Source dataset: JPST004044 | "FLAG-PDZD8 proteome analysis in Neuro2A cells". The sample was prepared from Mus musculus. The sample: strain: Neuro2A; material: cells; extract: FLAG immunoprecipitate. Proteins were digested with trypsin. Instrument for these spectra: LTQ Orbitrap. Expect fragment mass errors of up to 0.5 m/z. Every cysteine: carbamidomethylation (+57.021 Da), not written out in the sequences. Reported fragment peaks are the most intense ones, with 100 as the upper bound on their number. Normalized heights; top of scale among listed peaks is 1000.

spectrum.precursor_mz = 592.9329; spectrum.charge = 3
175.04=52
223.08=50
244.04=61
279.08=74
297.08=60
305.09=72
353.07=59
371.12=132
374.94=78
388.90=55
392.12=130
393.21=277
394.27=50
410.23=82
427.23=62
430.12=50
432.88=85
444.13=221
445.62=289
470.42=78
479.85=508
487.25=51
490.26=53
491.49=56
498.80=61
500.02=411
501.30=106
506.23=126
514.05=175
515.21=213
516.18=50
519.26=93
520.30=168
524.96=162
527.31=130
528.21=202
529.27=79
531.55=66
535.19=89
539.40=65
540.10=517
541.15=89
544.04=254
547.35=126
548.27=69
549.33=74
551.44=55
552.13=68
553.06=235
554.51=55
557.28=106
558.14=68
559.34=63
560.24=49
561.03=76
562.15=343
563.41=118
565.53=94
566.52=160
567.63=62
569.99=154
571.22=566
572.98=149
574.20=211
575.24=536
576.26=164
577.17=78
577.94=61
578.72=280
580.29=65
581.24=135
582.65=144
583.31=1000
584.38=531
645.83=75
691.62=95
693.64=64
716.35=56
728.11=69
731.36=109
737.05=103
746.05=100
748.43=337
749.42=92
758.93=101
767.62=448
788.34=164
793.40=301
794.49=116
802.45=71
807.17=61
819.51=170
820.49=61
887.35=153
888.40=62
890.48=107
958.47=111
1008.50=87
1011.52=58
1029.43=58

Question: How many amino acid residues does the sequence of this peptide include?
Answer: It has 16 residues.

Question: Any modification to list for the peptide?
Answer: Modifications to report: none.

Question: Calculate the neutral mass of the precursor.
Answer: Using (m/z − 1.00728) × 3, the mass is 1775.777 Da.

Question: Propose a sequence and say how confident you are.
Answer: QMNLGFGDESPEPEAR
Confidence in the match: probable

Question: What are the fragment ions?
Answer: 175.04 is y1 | 393.21 is y7^2+ | 487.25 is b4 | 515.21 is y9^2+ | 527.31 is b5-NH3 | 540.10 is b10^2+ | 544.04 is y10^2+ or b5 | 645.83 is y12^2+ | 731.36 is b7-NH3 | 748.43 is b7 | 749.42 is b7 13C | 1029.43 is y9

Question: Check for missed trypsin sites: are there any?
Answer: Missed sites: 0.